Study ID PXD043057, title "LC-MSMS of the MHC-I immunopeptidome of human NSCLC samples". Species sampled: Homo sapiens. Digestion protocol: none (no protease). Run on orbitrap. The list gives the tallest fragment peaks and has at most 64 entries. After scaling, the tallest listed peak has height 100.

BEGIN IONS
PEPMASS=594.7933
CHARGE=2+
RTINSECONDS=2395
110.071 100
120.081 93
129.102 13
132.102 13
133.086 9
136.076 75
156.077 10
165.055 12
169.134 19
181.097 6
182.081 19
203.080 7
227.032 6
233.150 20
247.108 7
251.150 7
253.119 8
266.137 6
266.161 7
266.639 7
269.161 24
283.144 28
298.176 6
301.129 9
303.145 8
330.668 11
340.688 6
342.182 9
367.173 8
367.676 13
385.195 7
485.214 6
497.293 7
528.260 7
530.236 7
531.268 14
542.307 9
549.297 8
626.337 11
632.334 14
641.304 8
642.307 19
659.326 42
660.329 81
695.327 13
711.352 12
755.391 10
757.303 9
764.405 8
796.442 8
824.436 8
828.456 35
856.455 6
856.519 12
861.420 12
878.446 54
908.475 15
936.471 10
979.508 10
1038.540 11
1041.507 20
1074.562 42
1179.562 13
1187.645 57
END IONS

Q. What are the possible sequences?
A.
1) FYNNRLQAY (99%)

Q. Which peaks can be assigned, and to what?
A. 120.081: immonium F, 136.076: immonium Y, 182.081: y1, 253.119: y2, 283.144: a2, 385.195: internal NNR, 695.327: b5, 764.405: y6, 861.420: y7-NH3, 878.446: y7, 908.475: a7, 936.471: b7, 1041.507: y8

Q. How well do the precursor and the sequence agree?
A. m/z (calc) = 594.7935; error = -0.3 ppm.

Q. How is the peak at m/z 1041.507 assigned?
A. Peak m/z 1041.507 -> y8: the last 8 residues (YNNRLQAY), charge 1+.

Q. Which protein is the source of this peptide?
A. Leucine-zipper-like transcriptional regulator 1 (LZTR1, Q8N653), residues 751 to 759.

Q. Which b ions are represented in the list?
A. b5 and b7.